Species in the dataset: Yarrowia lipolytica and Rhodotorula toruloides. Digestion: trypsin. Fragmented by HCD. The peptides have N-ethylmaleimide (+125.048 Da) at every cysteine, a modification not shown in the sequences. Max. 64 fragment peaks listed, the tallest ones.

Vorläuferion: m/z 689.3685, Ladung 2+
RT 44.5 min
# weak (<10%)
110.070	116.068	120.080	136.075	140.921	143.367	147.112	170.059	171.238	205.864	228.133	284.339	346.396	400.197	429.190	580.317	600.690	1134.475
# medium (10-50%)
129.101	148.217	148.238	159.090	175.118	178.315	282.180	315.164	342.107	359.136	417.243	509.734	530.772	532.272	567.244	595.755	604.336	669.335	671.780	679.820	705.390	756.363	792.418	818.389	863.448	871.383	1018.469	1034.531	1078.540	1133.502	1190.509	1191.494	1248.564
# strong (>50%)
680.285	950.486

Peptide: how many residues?
Residues: 14.

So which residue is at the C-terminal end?
Arginine, written R.

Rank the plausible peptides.
LSVQSASTAALSSR, probability 0.99

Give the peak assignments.
175.118 -> y1; 604.336 -> y6; 705.390 -> y7; 792.418 -> y8; 863.448 -> y9; 950.486 -> y10; 1078.540 -> y11; 530.772 -> y11-H2O 2+; 282.180 -> b3-H2O; 315.164 -> internal SVQ
Probably co-isolated: WGDFDSHDIER, 2+, precursor 688.80. Ions: 359.136 -> b3; 417.243 -> y3; 532.272 -> y4; 756.363 -> y6; 871.383 -> y7